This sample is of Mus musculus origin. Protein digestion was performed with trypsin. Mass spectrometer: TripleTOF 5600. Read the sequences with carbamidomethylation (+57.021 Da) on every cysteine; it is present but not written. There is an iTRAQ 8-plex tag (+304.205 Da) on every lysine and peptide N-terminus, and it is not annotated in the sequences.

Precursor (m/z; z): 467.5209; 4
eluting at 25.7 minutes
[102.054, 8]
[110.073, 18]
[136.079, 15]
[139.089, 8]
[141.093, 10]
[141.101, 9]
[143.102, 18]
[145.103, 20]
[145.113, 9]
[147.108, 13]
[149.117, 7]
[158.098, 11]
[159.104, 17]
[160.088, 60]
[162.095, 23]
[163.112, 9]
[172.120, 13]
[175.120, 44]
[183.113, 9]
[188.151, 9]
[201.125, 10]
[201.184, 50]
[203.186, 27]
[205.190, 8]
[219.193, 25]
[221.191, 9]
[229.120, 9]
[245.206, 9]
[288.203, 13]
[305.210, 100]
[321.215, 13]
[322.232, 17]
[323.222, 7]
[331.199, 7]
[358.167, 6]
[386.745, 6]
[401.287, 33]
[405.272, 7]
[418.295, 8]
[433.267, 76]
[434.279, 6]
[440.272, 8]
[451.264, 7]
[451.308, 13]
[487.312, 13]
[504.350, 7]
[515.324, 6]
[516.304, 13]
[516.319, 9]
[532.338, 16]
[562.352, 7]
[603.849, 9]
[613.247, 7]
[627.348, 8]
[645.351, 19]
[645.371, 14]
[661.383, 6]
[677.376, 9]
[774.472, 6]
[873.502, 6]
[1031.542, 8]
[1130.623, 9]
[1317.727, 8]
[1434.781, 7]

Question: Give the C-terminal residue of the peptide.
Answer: That is arginine (R).

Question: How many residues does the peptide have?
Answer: 10 amino acid residues.

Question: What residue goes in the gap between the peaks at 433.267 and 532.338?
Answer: Subtraction gives 99.071, which matches the residue mass of valine (V) (99.068).

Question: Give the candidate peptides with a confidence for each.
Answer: QVEEKEDLLR
Reliability: firm

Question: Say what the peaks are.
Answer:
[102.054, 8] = immonium E
[110.073, 18] = none
[136.079, 15] = none
[139.089, 8] = none
[141.093, 10] = none
[141.101, 9] = none
[143.102, 18] = none
[145.103, 20] = none
[145.113, 9] = none
[147.108, 13] = none
[149.117, 7] = none
[158.098, 11] = none
[159.104, 17] = none
[160.088, 60] = none
[162.095, 23] = none
[163.112, 9] = none
[172.120, 13] = none
[175.120, 44] = y1
[183.113, 9] = none
[188.151, 9] = none
[201.125, 10] = none
[201.184, 50] = none
[203.186, 27] = none
[205.190, 8] = none
[219.193, 25] = none
[221.191, 9] = none
[229.120, 9] = none
[245.206, 9] = none
[288.203, 13] = y2
[305.210, 100] = tag ion
[321.215, 13] = none
[322.232, 17] = none
[323.222, 7] = none
[331.199, 7] = none
[358.167, 6] = none
[386.745, 6] = none
[401.287, 33] = y3
[405.272, 7] = a1
[418.295, 8] = none
[433.267, 76] = b1
[434.279, 6] = none
[440.272, 8] = none
[451.264, 7] = none
[451.308, 13] = none
[487.312, 13] = none
[504.350, 7] = a2
[515.324, 6] = none
[516.304, 13] = none
[516.319, 9] = y4
[532.338, 16] = b2
[562.352, 7] = none
[603.849, 9] = y7++
[613.247, 7] = none
[627.348, 8] = y5-H2O
[645.351, 19] = y5
[645.371, 14] = none
[661.383, 6] = b3
[677.376, 9] = int. KED
[774.472, 6] = none
[873.502, 6] = none
[1031.542, 8] = none
[1130.623, 9] = none
[1317.727, 8] = y8-H2O
[1434.781, 7] = none

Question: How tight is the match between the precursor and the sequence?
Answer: Theoretical m/z 467.5241; mass error -6.8 ppm.

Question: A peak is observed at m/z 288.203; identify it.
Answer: The signal at m/z 288.203 is annotated y2: the last 2 residues (LR), charge 1+.